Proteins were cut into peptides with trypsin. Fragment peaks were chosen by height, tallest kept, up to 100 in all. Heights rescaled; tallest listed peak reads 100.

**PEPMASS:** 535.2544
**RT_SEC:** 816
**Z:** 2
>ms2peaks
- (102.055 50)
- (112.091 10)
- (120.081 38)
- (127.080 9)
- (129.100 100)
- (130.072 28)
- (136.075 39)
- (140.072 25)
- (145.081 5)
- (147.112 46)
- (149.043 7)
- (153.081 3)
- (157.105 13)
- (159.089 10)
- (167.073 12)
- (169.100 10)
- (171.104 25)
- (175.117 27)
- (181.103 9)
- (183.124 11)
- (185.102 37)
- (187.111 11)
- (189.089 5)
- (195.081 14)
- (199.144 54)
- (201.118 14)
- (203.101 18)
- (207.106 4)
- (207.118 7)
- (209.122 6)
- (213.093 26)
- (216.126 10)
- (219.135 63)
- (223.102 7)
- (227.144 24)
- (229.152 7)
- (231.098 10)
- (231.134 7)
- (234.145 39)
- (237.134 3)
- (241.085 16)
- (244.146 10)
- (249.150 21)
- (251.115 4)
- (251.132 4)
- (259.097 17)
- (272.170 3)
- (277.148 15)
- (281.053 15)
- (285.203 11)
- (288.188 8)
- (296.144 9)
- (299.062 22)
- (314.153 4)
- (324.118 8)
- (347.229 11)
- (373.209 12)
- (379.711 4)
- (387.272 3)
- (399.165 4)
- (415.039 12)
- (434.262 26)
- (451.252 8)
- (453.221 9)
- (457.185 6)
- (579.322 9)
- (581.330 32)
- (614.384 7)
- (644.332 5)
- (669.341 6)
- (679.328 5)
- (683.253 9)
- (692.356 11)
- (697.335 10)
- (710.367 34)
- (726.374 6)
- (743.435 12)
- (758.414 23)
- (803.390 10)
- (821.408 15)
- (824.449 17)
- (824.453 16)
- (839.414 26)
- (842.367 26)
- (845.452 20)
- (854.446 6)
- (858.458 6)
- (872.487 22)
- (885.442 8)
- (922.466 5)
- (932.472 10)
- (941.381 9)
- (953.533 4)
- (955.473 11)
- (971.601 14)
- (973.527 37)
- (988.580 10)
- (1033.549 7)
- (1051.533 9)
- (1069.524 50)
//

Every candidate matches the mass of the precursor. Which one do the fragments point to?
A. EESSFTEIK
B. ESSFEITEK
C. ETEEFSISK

Candidate C. Ion matches (b and y): 2 for A, 1 for B and 8 for C.

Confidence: 99%
Fragment ions: a1 102.055, immonium F 120.081, y1 147.112, a2 203.101, y4-NH3++ 209.122, b2 231.098, y2 234.145, y3 347.229, y4 434.262, y5 581.330, y6-H2O 692.356, y6 710.367, y7-H2O 821.408, y7 839.414